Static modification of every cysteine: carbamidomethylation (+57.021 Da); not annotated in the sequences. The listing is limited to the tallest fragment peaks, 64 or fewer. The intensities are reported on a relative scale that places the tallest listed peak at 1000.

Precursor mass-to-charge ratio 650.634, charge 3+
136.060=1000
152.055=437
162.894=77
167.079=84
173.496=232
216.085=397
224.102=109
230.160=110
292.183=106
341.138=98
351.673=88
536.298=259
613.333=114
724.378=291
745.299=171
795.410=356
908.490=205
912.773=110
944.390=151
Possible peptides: not identified
Precursor neutral mass: 1948.880 Da

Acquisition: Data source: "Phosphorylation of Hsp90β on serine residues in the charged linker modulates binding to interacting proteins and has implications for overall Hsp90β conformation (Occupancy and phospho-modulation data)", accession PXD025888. The analysed material came from Homo sapiens. The spectra were recorded on Orbitrap Fusion.